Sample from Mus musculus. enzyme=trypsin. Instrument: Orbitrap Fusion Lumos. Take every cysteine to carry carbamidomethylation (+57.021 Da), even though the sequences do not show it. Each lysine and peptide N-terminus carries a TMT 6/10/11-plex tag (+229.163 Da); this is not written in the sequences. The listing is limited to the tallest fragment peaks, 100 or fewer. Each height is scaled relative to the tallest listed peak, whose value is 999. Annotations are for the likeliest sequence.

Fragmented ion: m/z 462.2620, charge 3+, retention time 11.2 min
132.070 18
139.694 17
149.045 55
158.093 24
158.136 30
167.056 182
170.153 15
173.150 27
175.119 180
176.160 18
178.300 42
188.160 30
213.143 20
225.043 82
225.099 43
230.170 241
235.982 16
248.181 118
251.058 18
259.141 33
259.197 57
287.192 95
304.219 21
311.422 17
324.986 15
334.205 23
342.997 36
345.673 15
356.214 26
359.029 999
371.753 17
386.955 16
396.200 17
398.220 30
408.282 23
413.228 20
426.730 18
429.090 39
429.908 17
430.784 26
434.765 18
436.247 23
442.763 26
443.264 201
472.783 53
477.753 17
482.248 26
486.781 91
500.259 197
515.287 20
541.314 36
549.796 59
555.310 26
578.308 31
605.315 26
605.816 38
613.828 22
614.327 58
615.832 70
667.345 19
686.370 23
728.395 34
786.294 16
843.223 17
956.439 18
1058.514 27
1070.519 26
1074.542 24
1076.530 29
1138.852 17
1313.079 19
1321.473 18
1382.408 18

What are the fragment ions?
175.119: y1 +R
500.259: y4 +SHT
515.287: y7^2+ +GKD
549.796: y8^2+ +S[Dehydrated]
287.192: b1 +G
356.214: b2 +S[Dehydrated]
443.264: b5^2+ +GKD
486.781: b6^2+ +S
555.310: b7^2+ +H
158.093: y1-17
259.141: y2-17
396.200: y3-17
482.248: y4-18
259.197: a1
230.170: whole tag

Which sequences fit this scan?
1. GS[Dehydrated]GKDSHTR	0.85
2. another sequence or form	0.15

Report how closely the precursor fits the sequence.
m/z (calc) = 462.2614; error = +1.2 ppm.

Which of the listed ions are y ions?
y1, y4, y7 and y8.

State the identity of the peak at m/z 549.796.
Ion y8^2+ is the peak at m/z 549.796: the last 8 residues (SGKDSHTR), charge 2+.